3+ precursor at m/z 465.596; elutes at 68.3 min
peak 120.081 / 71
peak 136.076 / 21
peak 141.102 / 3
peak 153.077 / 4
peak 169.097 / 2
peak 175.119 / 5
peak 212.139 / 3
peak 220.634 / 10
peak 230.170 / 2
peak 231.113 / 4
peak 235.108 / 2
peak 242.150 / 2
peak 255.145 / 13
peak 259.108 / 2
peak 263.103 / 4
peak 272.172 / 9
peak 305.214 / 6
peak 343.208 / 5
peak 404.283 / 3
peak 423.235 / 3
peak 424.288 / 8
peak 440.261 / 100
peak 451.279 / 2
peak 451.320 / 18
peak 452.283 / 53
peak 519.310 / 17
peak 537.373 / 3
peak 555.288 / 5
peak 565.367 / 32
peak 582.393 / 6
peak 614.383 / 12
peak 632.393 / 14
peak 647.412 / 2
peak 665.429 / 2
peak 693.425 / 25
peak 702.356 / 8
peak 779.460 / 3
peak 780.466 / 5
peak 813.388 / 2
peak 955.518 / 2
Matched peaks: 440.261 = y4 | 120.081 = immonium F | 452.283 = b1 | 565.367 = b2 | 693.425 = b3 | 255.145 = y2-NH3 | 220.634 = y4++ | 272.172 = y2 | 702.356 = y6 | 424.288 = a1 | 305.214 = whole tag | 343.208 = y3 | 555.288 = y5 | 175.119 = y1 | 263.103 = internal FD | 537.373 = a2 | 141.102 = internal PA-CO | 423.235 = y4-NH3 | 665.429 = a3 | 235.108 = internal FD-CO | 813.388 = y7-NH3 | 955.518 = b5 | 242.150 = internal LQ | 169.097 = internal PA
Best hit: [TMTpro]-FLQFDPAPR
Reliability: 99%
Modified residues: a TMTpro tag on the N-terminus | Theoretical neutral mass: 1393.7679 Da | Backbone bonds with an ion: 8 of 8 | Measured neutral mass: 1393.766 Da | Cleavage: one end was not made by the enzyme | Residues the ladder does not order: none

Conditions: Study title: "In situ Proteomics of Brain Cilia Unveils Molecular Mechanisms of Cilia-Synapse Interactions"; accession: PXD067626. The biological source of the sample is Mus musculus. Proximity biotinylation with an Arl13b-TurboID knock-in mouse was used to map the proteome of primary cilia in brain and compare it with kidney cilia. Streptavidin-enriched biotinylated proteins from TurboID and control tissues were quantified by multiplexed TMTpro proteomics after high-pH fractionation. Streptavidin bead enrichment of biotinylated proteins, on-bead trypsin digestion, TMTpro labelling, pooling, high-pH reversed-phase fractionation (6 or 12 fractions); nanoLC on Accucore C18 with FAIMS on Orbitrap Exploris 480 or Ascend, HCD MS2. Recorded for this sample: extract: streptavidin-enriched biotinylated proteins; fraction: fraction 9. Digest: trypsin. How were the ions fragmented? By HCD.